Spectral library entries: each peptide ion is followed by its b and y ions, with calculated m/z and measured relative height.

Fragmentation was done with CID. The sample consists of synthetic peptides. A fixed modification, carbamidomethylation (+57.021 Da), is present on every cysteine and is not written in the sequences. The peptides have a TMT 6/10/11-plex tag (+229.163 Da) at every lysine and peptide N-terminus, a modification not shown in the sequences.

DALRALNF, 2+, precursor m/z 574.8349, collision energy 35
<pre>
492.295 100 <b7++>
804.473 71 <y7>
343.213 54 <b4++>
345.197 54 <b1>
529.318 31 <b3>
435.274 29 <b6++>
378.732 20 <b5++>
416.234 20 <b2>
280.129 11 <y2>
464.250 11 <y4>
733.436 11 <y6>
620.352 9 <y5>
869.541 9 <b6>
393.213 6 <y3>
685.419 6 <b4>
756.457 3 <b5>
983.584 3 <b7>
</pre>

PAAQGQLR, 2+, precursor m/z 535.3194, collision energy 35
<pre>
782.436 100 <b6>
597.356 61 <b4>
469.297 58 <b3>
895.520 58 <b7>
672.379 46 <y6>
398.260 41 <b2>
601.342 34 <y5>
175.119 33 <y1>
473.283 32 <y4>
654.377 28 <b5>
743.416 28 <y7>
416.262 12 <y3>
288.203 9 <y2>
327.223 6 <b1>
336.693 4 <y6++>
301.174 3 <y5++>
372.212 2 <y7++>
237.145 1 <y4++>
</pre>

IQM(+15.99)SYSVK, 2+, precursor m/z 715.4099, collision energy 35
<pre>
376.276 100 <y1>
343.254 50 <b1>
705.380 50 <b4>
812.472 50 <y5>
1087.566 50 <y7>
</pre>

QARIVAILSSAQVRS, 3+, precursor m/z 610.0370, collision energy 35
<pre>
734.379 100 <y7>
491.324 45 <b7++>
591.382 34 <b9++>
434.782 32 <b6++>
560.315 29 <y5>
547.866 28 <b8++>
735.941 28 <y14++>
847.463 28 <y8>
565.830 27 <y11++>
647.347 24 <y6>
634.898 19 <b10++>
670.417 15 <b11++>
293.187 13 <b3++>
399.263 10 <b5++>
783.980 9 <b13++>
868.557 9 <b6>
981.641 9 <b7>
489.278 8 <y4>
960.547 7 <y9>
1031.584 7 <y10>
349.729 5 <b4++>
358.229 5 <b1>
585.367 5 <b3>
429.266 4 <b2>
516.296 4 <y10++>
797.519 4 <b5>
361.219 3 <y3>
698.451 3 <b4>
700.423 3 <y13++>
1130.653 3 <y11>
1243.737 3 <y12>
245.143 2 <y4++>
480.777 2 <y9++>
1094.725 2 <b8>
262.151 1 <y2>
367.693 1 <y7++>
424.235 1 <y8++>
862.031 1 <b14++>
1339.826 1 <b11>
</pre>